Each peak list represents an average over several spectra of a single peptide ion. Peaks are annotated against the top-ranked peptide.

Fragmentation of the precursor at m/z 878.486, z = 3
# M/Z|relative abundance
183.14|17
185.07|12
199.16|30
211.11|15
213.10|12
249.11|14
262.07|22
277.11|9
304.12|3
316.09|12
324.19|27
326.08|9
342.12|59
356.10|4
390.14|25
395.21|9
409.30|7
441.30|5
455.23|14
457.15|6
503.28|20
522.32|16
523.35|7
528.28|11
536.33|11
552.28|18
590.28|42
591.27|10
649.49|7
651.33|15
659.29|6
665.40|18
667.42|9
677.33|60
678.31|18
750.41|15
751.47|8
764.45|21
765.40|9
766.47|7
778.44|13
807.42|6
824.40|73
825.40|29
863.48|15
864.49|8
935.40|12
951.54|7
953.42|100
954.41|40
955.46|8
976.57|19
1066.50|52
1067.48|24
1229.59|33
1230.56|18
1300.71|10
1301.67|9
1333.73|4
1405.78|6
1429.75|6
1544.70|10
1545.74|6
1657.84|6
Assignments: a2 199.16 | y2 262.07 | b3-H2O 324.19 | b3 342.12 | y3 390.14 | b4 455.23 | y4 503.28 | b5 552.28 | y5 590.28 | y5 M+1 591.27 | y6-H2O 659.29 | b6 665.40 | b12²⁺ 667.42 | y6 677.33 | y6 M+1 678.31 | b7 778.44 | y7-NH3 807.42 | y7 824.40 | y7 M+1 825.40 | y8-H2O 935.40 | y8 953.42 | y8 M+1 954.41 | b9 976.57 | y9 1066.50 | y9 M+1 1067.48 | y10 1229.59 | y10 M+1 1230.56 | y11 1300.71 | y11 M+1 1301.67 | b12 1333.73 | y12 1429.75 | y13 1544.70 | y13 M+1 1545.74 | y14 1657.84
Candidate: ILDLPILVVLDEAYIEFSSLQSR (confidence 99%)
Modified residues: none
Elemental formula: C122H197N27O37
Monoisotopic mass: 2632.4364 Da
Share of listed intensity explained: 73%

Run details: Sample species: Zea mays. The data were collected using HCD fragmentation. Fragments were measured at unit resolution, so match them within 0.5 m/z.